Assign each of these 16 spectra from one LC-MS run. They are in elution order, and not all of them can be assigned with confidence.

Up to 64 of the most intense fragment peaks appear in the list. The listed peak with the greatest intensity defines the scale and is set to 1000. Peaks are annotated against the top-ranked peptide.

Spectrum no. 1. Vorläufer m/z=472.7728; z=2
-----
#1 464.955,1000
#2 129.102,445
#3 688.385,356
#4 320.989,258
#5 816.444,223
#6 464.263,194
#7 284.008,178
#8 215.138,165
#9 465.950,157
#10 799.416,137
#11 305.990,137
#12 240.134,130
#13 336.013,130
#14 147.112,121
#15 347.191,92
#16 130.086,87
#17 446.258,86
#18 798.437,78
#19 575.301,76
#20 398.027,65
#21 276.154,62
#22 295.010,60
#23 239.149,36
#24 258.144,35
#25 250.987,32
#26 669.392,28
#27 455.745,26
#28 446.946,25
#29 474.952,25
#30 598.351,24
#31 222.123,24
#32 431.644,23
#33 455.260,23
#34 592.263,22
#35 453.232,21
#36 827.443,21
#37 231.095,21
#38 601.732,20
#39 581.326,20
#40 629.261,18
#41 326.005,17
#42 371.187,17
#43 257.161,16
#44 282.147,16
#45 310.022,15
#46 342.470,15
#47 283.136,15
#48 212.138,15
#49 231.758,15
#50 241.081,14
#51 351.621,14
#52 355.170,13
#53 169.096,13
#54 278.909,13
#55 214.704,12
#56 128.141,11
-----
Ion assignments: 129.102 [y1-H2O], 130.086 [y1-NH3], 147.112 [y1], 239.149 [b2-H2O], 240.134 [b2-NH3], 257.161 [b2], 258.144 [y2-H2O], 276.154 [y2], 347.191 [y3], 446.258 [y4], 464.263 [parent-NH3++], 575.301 [y5], 581.326 [b5-NH3], 598.351 [b5], 669.392 [b6], 688.385 [y6], 798.437 [b7], 799.416 [y7-NH3], 816.444 [y7]
Peptide matches:
1. KQIEVAEK 0.99
Modified residues: none; Error: -3.0 ppm; Intensity explained: 46%

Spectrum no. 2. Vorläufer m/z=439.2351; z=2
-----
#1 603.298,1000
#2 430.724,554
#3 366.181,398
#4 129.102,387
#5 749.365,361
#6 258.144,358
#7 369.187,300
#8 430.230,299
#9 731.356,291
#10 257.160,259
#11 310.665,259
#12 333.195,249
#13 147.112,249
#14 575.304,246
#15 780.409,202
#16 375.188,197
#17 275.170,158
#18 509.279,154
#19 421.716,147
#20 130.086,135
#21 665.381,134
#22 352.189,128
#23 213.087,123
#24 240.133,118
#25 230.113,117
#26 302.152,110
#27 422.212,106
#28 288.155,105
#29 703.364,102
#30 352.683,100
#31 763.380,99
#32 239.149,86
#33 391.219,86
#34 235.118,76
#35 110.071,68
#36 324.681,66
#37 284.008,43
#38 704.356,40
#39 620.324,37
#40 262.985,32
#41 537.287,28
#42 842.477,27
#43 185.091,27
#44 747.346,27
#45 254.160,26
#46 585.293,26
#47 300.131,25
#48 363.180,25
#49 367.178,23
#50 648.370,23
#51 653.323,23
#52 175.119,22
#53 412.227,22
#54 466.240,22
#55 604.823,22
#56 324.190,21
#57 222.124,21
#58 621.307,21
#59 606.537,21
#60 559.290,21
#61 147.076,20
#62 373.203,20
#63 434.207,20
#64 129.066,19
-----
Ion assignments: 110.071 [Imm-H], 129.102 [y1-H2O], 130.086 [y1-NH3], 147.112 [y1], 185.091 [a2], 213.087 [b2], 235.118 [PH internal], 254.160 [RP internal], 257.160 [y2-H2O], 258.144 [y2-NH3], 275.170 [y2], 302.152 [b5++], 324.681 [y5-NH3++], 333.195 [y5++], 366.181 [b6++], 369.187 [b3], 391.219 [RPH internal], 412.227 [y3], 430.230 [parent-H2O++], 430.724 [parent-NH3++], 466.240 [b4], 509.279 [y4], 575.304 [a5], 585.293 [b5-H2O], 603.298 [b5], 665.381 [y5], 703.364 [a6], 731.356 [b6], 763.380 [y6-NH3], 780.409 [y6]
Peptide matches:
1. PDRPHQK 0.99
Modified residues: none; Error: -1.1 ppm; Intensity explained: 73%

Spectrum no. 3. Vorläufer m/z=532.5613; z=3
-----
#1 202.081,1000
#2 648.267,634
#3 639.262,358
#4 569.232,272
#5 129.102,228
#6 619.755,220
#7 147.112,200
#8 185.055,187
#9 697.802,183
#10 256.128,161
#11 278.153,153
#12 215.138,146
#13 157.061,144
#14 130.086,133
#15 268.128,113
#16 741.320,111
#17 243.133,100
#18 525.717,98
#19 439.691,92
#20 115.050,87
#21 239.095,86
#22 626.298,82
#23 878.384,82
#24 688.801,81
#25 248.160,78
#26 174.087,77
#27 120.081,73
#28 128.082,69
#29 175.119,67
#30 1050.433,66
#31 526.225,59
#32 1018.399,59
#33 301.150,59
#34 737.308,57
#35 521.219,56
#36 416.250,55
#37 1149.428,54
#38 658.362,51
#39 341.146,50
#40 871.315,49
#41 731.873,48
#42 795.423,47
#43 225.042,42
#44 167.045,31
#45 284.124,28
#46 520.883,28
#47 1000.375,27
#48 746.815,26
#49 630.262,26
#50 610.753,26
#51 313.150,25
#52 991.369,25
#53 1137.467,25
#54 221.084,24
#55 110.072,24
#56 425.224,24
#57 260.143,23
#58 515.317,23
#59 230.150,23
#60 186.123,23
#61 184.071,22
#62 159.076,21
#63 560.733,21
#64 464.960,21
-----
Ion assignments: 110.072 [Imm-H], 120.081 [Imm-F], 129.102 [y1-H2O], 130.086 [y1-NH3], 147.112 [y1], 159.076 [GT internal], 174.087 [a2], 184.071 [b2-H2O], 185.055 [b2-NH3], 202.081 [b2], 260.143 [y2-H2O], 278.153 [y2], 284.124 [b3-NH3], 301.150 [b3], 341.146 [b4-NH3], 425.224 [y3], 439.691 [y7++], 525.717 [y9++], 569.232 [y10++], 610.753 [y11-H2O++], 619.755 [y11++], 626.298 [y5], 639.262 [y12-H2O++], 648.267 [y12++], 688.801 [y13-H2O++], 697.802 [y13++], 741.320 [y6], 878.384 [y7], 1050.433 [y9], 1137.467 [y10]
Peptide matches:
1. SNVGTSGDHDNSFMK 0.99
Modified residues: none; Error: -3.8 ppm; Intensity explained: 70%

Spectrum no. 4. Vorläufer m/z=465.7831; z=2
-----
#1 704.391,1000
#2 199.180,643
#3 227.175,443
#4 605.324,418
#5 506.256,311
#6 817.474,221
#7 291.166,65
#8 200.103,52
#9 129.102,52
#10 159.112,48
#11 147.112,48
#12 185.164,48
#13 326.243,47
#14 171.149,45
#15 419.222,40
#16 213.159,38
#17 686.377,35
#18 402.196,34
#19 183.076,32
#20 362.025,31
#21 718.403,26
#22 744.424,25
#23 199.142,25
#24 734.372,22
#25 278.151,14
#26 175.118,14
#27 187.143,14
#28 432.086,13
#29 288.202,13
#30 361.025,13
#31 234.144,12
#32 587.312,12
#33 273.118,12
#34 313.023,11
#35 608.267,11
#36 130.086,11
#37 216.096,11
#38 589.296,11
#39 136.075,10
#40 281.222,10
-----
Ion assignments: 129.102 [y1-H2O], 130.086 [y1-NH3], 147.112 [y1], 171.149 [VV-CO internal], 185.164 [LV-CO internal], 199.142 [VV internal], 199.180 [a2], 213.159 [LV internal], 216.096 [SQ internal], 227.175 [b2], 234.144 [y2], 273.118 [SQG internal], 291.166 [y3], 326.243 [b3], 402.196 [y4-NH3], 419.222 [y4], 506.256 [y5], 587.312 [y6-H2O], 605.324 [y6], 686.377 [y7-H2O], 704.391 [y7], 817.474 [y8]
Peptide matches:
1. ILVVSQGSK 0.99
Modified residues: none; Error: -3.2 ppm; Intensity explained: 91%

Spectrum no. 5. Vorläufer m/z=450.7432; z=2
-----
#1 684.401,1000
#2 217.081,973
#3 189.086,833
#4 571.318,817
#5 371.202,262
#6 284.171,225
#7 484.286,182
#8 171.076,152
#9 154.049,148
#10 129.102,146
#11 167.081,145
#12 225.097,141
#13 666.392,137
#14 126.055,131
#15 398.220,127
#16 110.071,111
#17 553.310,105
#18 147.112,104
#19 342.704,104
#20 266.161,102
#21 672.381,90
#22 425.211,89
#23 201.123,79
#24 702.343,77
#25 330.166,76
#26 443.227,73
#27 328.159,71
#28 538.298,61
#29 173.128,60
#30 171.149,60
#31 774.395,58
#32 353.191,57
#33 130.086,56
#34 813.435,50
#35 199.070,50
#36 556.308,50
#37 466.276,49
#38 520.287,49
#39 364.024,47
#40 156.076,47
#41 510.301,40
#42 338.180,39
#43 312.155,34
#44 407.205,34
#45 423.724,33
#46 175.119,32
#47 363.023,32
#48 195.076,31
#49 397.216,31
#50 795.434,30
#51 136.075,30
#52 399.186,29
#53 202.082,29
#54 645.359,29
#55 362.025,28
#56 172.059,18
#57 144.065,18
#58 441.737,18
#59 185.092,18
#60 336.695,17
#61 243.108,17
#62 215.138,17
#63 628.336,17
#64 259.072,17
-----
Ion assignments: 110.071 [Imm-H], 129.102 [y1-H2O], 130.086 [y1-NH3], 147.112 [y1], 173.128 [LS-CO internal], 189.086 [a2], 199.070 [b2-H2O], 201.123 [LS internal], 217.081 [b2], 225.097 [SH internal], 266.161 [y2-H2O], 284.171 [y2], 312.155 [b3-H2O], 330.166 [b3], 338.180 [LSH internal], 342.704 [y6++], 353.191 [y3-H2O], 371.202 [y3], 398.220 [y7-H2O++], 399.186 [b4-H2O], 425.211 [SLSH internal], 441.737 [parent-H2O++], 466.276 [y4-H2O], 484.286 [y4], 553.310 [y5-H2O], 571.318 [y5], 666.392 [y6-H2O], 684.401 [y6], 795.434 [y7-H2O]
Peptide matches:
1. SELSLSHK 0.99
Modified residues: none; Error: +0.7 ppm; Intensity explained: 77%

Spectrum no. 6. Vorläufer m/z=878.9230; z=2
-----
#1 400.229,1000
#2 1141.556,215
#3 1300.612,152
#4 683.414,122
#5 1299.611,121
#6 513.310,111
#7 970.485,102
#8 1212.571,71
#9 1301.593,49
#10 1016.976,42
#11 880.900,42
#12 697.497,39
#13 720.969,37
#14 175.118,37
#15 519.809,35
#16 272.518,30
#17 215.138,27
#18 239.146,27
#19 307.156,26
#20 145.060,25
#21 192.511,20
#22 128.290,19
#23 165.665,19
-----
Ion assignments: 175.118 [y1], 215.138 [b2], 400.229 [y3], 513.310 [y4], 683.414 [y6], 970.485 [y9], 1141.556 [y11], 1212.571 [y12], 1299.611 [y13], 1300.612 [y13 isotope]
Peptide matches:
1. LTN[Deamidated]GASAGNGDDGLIPQR 0.90
Modified residues: deamidation on N3; Error: -4.2 ppm; Intensity explained: 83%

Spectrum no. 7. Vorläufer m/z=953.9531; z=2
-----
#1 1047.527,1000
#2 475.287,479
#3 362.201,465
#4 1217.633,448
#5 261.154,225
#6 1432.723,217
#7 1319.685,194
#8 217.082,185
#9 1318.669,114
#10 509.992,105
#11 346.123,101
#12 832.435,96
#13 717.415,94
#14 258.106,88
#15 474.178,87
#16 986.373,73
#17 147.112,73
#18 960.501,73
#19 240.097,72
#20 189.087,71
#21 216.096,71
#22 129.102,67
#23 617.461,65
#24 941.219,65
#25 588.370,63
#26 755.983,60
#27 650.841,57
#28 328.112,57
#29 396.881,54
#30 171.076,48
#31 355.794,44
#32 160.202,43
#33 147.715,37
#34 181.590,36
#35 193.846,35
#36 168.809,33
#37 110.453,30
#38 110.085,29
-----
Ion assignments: 129.102 [y1-H2O], 147.112 [y1], 189.087 [a2], 216.096 [NT internal], 217.082 [b2], 240.097 [EQ-H2O internal], 258.106 [EQ internal], 261.154 [y2], 328.112 [b3-H2O], 346.123 [b3], 362.201 [y3], 474.178 [b4], 475.287 [y4], 588.370 [y5], 650.841 [y12-H2O++], 717.415 [y6], 832.435 [y7], 960.501 [y8], 1047.527 [y9], 1217.633 [y11], 1318.669 [y12], 1432.723 [y13]
Peptide matches:
1. SEEQNTGISQDEILTNK via the M+1 peak 0.90
Modified residues: none; Intensity explained: 82%

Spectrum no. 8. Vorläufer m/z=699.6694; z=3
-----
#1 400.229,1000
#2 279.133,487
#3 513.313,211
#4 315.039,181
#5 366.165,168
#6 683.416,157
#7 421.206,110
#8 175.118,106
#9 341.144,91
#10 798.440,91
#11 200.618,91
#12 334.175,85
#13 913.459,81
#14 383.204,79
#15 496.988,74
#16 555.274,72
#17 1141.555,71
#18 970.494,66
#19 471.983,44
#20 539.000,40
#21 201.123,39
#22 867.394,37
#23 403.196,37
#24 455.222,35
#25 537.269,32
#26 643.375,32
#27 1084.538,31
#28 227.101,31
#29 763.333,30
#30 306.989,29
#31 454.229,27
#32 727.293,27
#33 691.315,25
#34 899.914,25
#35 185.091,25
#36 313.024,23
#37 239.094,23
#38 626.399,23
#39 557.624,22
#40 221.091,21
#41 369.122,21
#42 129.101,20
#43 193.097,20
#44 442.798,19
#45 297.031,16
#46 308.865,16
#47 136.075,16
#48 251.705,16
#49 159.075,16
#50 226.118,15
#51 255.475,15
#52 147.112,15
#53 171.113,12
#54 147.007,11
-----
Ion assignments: 159.075 [AS internal], 171.113 [GL internal], 175.118 [y1], 200.618 [y3++], 226.118 [PQ internal], 227.101 [b2], 341.144 [b3], 383.204 [y3-NH3], 400.229 [y3], 454.229 [b4], 513.313 [y4], 537.269 [b5-H2O], 555.274 [b5], 626.399 [y5], 683.416 [y6], 798.440 [y7], 913.459 [y8], 970.494 [y9], 1084.538 [y10], 1141.555 [y11]
Peptide matches:
1. PENLTNGASAGNGDDGLIPQR via the M+1 peak 0.75
2. PENLTN[Deamidated]GASAGNGDDGLIPQR 0.10
Deamidation and a 13C precursor both add about 1 Da.

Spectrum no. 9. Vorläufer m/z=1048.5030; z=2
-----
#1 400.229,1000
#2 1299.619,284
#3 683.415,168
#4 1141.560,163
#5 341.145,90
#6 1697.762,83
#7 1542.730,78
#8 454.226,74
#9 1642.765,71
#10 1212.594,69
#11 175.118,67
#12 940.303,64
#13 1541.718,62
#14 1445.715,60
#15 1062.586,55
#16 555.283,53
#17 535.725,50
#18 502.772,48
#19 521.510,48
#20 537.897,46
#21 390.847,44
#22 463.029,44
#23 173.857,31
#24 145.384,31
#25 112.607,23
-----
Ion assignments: 175.118 [y1], 341.145 [b3], 400.229 [y3], 454.226 [b4], 683.415 [y6], 1141.560 [y11], 1212.594 [y12], 1299.619 [y13], 1541.718 [y16], 1542.730 [y16 isotope], 1642.765 [y17]
Peptide matches:
1. PENLTNGASAGNGDDGLIPQR 0.90
Modified residues: none; Error: -0.8 ppm; Intensity explained: 76%

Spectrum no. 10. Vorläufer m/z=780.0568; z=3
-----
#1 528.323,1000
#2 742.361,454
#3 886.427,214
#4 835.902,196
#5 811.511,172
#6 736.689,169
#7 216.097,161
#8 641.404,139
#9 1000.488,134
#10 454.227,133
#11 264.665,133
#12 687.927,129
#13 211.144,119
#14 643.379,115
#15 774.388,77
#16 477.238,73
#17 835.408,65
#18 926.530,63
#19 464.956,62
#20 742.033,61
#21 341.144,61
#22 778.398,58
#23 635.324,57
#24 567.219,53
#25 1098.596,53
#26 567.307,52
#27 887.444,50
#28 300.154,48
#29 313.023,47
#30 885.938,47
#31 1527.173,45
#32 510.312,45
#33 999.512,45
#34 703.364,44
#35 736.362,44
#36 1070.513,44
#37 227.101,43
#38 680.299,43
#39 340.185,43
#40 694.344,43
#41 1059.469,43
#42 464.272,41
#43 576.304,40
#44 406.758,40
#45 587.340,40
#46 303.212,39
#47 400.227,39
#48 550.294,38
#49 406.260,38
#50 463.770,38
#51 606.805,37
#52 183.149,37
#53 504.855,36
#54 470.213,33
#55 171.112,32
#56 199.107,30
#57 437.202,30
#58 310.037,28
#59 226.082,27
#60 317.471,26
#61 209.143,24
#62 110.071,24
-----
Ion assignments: 171.112 [GL internal], 183.149 [a2], 199.107 [PE-CO internal], 211.144 [b2], 216.097 [GAS internal], 227.101 [PE internal], 264.665 [y4++], 303.212 [y2], 340.185 [b3], 341.144 [PEN internal], 406.260 [y7++], 437.202 [b4-NH3], 454.227 [b4], 463.770 [y8++], 464.272 [y8++ isotope], 510.312 [y4-H2O], 528.323 [y4], 567.307 [b5], 635.324 [y12++], 641.404 [y5], 742.361 [y22+++], 774.388 [parent-NH3+++], 778.398 [y16++], 811.511 [y7], 835.902 [y17++], 886.427 [y18++], 926.530 [y8], 1098.596 [y10]
Peptide matches:
1. LPENLTN[Deamidated]GASAGNGDDGLIPQRK 0.98
Modified residues: deamidation on N7; Error: -3.2 ppm; Intensity explained: 66%

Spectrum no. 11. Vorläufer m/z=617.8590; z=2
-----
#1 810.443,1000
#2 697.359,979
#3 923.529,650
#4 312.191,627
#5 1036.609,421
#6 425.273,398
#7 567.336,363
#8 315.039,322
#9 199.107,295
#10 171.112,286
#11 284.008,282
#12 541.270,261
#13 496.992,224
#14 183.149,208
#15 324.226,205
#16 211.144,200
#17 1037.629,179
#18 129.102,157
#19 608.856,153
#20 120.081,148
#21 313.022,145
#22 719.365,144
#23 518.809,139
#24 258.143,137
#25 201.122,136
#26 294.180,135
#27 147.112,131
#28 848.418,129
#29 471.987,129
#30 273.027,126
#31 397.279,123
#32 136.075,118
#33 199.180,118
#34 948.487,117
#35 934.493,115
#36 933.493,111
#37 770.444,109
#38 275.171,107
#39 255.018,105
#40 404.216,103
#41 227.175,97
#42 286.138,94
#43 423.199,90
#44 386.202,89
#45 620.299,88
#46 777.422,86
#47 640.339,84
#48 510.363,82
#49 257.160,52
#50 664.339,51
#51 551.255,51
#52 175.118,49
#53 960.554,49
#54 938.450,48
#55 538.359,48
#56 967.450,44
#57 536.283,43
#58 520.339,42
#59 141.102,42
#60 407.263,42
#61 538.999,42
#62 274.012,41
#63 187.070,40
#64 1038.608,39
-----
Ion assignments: 129.102 [y1-H2O], 147.112 [y1], 171.112 [a2], 183.149 [PL-CO internal], 199.107 [b2], 199.180 [LL-CO internal], 211.144 [PL internal], 227.175 [LL internal], 257.160 [y2-H2O], 258.143 [y2-NH3], 275.171 [y2], 294.180 [b3-H2O], 312.191 [b3], 324.226 [PLL internal], 386.202 [y3-H2O], 397.279 [a4], 404.216 [y3], 407.263 [b4-H2O], 423.199 [GVHE internal], 425.273 [b4], 510.363 [a5], 518.809 [y9++], 538.359 [b5], 541.270 [y4], 567.336 [y10++], 608.856 [parent-H2O++], 640.339 [y5], 697.359 [y6], 810.443 [y7], 923.529 [y8], 960.554 [b9], 1036.609 [y9]
Peptide matches:
1. TPLLLGVHEQK 0.99
Modified residues: none; Error: -3.8 ppm; Intensity explained: 69%

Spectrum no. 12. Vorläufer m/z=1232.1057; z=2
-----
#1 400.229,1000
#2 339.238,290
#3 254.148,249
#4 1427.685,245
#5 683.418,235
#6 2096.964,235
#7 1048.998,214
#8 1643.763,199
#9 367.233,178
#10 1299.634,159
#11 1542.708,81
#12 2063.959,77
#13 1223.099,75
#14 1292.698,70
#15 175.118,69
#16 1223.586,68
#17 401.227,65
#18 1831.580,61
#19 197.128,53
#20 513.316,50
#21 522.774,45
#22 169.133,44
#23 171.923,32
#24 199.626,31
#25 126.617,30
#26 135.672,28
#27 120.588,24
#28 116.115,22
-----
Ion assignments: 169.133 [a2], 175.118 [y1], 197.128 [b2], 254.148 [b3], 339.238 [a4], 367.233 [b4], 400.229 [y3], 513.316 [y4], 683.418 [y6], 1048.998 [y21++], 1223.099 [parent-H2O++], 1223.586 [parent-NH3++], 1299.634 [y13], 1427.685 [y15], 1542.708 [y16], 1643.763 [y17], 2063.959 [b22], 2096.964 [y21]
Peptide matches:
1. PVGLPENLTN[Deamidated]GASAGNGDDGLIPQR 0.90
Modified residues: deamidation on N10; Error: -2.8 ppm; Intensity explained: 90%

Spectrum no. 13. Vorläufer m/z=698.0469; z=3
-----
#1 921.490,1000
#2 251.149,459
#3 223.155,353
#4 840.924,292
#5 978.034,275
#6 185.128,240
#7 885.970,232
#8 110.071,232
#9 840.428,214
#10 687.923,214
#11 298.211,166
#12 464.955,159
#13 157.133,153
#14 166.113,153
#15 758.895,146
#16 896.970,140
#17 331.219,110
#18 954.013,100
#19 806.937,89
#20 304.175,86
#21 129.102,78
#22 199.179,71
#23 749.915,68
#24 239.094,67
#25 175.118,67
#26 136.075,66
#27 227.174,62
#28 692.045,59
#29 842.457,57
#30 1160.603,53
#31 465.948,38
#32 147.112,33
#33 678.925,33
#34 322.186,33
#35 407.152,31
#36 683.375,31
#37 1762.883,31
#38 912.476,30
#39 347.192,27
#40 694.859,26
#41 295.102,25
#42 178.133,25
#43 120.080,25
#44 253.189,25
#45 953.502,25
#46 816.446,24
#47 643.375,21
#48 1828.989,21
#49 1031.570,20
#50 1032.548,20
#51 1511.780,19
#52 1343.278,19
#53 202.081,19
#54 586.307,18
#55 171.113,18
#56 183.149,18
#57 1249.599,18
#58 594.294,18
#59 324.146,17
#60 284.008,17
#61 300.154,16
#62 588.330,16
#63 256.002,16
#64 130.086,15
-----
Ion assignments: 110.071 [Imm-H], 157.133 [LA-CO internal], 166.113 [y2++], 175.118 [y1], 185.128 [LA internal], 199.179 [LL-CO internal], 202.081 [NS internal], 223.155 [a2], 227.174 [LL internal], 251.149 [b2], 304.175 [b3-H2O], 322.186 [b3], 331.219 [y2], 594.294 [b6], 692.045 [parent-H2O+++], 749.915 [y13++], 758.895 [b15-NH3++], 806.937 [y14++], 842.457 [y15++], 885.970 [y16++], 912.476 [y17-H2O++], 921.490 [y17++], 978.034 [y18++]
Peptide matches:
1. HLASANGNSEVVQLLLDRR 0.90
Modified residues: none; Error: +0.2 ppm; Intensity explained: 64%

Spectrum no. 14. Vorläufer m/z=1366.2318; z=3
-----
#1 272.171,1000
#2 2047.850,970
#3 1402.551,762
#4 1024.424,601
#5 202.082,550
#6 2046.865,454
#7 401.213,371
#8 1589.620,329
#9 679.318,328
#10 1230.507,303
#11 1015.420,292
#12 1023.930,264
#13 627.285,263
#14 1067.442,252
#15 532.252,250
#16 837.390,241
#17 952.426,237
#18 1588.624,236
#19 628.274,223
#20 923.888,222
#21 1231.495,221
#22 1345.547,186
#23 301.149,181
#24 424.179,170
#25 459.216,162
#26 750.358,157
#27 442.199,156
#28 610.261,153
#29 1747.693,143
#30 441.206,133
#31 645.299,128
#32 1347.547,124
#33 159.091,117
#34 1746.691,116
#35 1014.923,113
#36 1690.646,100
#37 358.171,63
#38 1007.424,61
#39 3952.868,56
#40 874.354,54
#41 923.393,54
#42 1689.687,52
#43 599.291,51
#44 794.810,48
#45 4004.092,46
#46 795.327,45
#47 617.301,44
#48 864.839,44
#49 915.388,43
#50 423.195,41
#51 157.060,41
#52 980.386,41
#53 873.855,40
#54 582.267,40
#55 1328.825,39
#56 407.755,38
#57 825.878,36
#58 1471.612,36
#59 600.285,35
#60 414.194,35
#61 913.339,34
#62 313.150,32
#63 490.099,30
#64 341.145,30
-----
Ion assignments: 159.091 [Imm-W], 202.082 [GSG internal], 272.171 [y2], 301.149 [SNV internal], 358.171 [SNVG internal], 401.213 [y3], 532.252 [y4], 679.318 [y5], 750.358 [y6], 837.390 [y7], 1067.442 [y9], 1230.507 [y10], 1402.551 [y12], 1588.624 [y13], 1589.620 [y13 isotope]
Peptide matches:
1. [Acetyl]-GKWC[Carbamidomethyl]C[Carbamidomethyl]HC[Carbamidomethyl]FPC[Carbamidomethyl]C[Carbamidomethyl]RGSGKSNVGAWGDYDDSAFMEPR 0.90
Modified residues: acetylation on the N-terminus, carbamidomethylation on C4, carbamidomethylation on C5, carbamidomethylation on C7, carbamidomethylation on C10 and carbamidomethylation on C11; Error: +7.6 ppm; Intensity explained: 44%

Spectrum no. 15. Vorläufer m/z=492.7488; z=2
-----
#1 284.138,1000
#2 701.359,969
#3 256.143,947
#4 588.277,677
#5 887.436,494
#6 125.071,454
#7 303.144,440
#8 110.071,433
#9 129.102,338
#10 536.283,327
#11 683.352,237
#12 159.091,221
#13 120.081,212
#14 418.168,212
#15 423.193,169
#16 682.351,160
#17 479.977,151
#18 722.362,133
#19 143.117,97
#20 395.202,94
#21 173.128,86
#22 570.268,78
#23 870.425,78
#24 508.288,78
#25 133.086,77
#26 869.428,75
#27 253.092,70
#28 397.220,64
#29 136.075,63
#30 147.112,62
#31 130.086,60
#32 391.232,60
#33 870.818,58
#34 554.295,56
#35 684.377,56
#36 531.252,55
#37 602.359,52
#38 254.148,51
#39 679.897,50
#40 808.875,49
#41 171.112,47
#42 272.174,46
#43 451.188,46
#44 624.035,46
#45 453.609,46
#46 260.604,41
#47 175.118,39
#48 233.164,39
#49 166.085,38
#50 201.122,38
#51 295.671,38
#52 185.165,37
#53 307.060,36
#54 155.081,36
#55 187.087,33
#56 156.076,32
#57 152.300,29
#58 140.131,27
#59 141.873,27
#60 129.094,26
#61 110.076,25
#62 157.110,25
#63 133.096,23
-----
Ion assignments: 110.071 [Imm-H], 120.081 [Imm-F], 143.117 [LG-CO internal], 159.091 [Imm-W], 166.085 [y1], 171.112 [LG internal], 253.092 [DH internal], 256.143 [a2], 284.138 [b2], 303.144 [y2], 397.220 [b3], 418.168 [y3], 423.193 [GLDH internal], 531.252 [y4], 570.268 [y5-H2O], 588.277 [y5], 682.351 [b6], 683.352 [y6-H2O], 701.359 [y6], 869.428 [y7-H2O], 870.425 [y7-H2O isotope], 887.436 [y7]
Peptide matches:
1. PWLGLDHF 0.99
Modified residues: none; Error: -3.5 ppm; Intensity explained: 69%

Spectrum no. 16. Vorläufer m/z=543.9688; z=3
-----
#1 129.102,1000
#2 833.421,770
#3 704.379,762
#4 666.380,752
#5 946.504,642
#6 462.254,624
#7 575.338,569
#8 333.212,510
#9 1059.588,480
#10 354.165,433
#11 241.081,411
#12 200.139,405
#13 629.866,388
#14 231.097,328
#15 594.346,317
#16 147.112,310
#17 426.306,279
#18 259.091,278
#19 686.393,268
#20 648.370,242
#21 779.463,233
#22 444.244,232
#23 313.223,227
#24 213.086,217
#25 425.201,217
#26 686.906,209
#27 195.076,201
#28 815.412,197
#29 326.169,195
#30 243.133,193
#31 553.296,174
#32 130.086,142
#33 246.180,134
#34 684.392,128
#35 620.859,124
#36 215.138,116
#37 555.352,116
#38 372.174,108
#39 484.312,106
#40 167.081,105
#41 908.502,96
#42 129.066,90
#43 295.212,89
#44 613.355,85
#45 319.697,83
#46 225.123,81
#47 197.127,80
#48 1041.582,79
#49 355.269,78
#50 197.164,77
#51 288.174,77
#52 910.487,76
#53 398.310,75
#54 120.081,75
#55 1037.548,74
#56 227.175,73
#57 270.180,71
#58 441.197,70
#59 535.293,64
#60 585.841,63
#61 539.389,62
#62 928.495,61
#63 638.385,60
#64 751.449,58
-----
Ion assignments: 129.102 [y1-H2O], 130.086 [y1-NH3], 147.112 [y1], 215.138 [LE-CO internal], 225.123 [LE-H2O internal], 227.175 [IL internal], 231.097 [EE-CO internal], 241.081 [EE-H2O internal], 243.133 [LE internal], 246.180 [y2], 259.091 [EE internal], 288.174 [y5++], 333.212 [y3], 354.165 [LEE-H2O internal], 355.269 [KIL internal], 372.174 [LEE internal], 444.244 [y4-H2O], 462.254 [y4], 484.312 [KILE internal], 575.338 [y5], 594.346 [y10++], 704.379 [y6], 815.412 [y7-H2O], 833.421 [y7], 928.495 [y8-H2O], 946.504 [y8], 1041.582 [y9-H2O], 1059.588 [y9]
Peptide matches:
1. [Carbamyl]-RENKILEEIESVK 0.90
Modified residues: carbamylation on the N-terminus; Error: +6.9 ppm; Intensity explained: 61%

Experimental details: Material from Homo sapiens was analysed. Fragmentation method: HCD.